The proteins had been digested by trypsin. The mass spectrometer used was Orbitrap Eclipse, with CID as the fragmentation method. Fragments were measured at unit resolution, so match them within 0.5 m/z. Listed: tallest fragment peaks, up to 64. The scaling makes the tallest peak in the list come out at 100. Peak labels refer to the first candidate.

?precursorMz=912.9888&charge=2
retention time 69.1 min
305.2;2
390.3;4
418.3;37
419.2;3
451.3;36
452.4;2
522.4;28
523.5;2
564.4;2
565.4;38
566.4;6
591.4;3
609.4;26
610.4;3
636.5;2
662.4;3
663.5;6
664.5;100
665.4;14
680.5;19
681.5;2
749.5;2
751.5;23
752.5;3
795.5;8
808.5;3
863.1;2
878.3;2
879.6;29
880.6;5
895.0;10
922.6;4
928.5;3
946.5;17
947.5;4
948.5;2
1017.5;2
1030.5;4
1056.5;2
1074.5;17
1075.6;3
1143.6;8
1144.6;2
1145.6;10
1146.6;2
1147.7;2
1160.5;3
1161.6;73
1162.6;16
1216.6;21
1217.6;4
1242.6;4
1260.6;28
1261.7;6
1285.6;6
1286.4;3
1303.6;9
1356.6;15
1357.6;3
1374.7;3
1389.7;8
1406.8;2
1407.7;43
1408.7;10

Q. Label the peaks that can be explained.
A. 451.3 = y1, 522.4 = y2, 609.4 = y3, 680.5 = y4, 795.5 = y5, 946.5 = y6, 1017.5 = y7, 1074.5 = y8, 1161.6 = y9, 1260.6 = y10, 1407.7 = y11, 418.3 = b1, 565.4 = b2, 664.5 = b3, 751.5 = b4, 808.5 = b5, 879.6 = b6, 1030.5 = b7, 1145.6 = b8, 1216.6 = b9, 1303.6 = b10, 1374.7 = b11, 591.4 = y3-H2O, 662.4 = y4-H2O, 928.5 = y6-H2O, 1056.5 = y8-H2O, 1143.6 = y9-H2O, 1242.6 = y10-H2O, 1389.7 = y11-H2O, 1285.6 = b10-H2O, 1356.6 = b11-H2O, 390.3 = a1, 636.5 = a3, 419.2 = b1 isotope, 452.4 = y1 isotope, 523.5 = y2 isotope, 566.4 = b2 isotope, 610.4 = y3 isotope, 665.4 = b3 isotope, 681.5 = y4 isotope, 752.5 = b4 isotope, 880.6 = b6 isotope, 947.5 = y6 isotope, 1075.6 = y8 isotope, 1146.6 = b8 isotope, 1162.6 = y9 isotope, 1217.6 = b9 isotope, 1261.7 = y10 isotope, 1286.4 = b10-H2O isotope, 1357.6 = b11-H2O isotope, 1408.7 = y11 isotope

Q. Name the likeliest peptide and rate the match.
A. (tmtpro)-LFVSGAC(triox)DASAK(tmtpro), strong

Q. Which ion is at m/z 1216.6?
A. m/z 1216.6 is b9: the first 9 residues (LFVSGACDA), charge 1+.

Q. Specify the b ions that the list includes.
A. b1, b2, b3, b4, b5, b6, b7, b8, b9, b10 and b11.

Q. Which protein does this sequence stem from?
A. Guanine nucleotide-binding protein G(I)/G(S)/G(T) subunit beta-1 (GNB1, P62873), residues 198 to 209.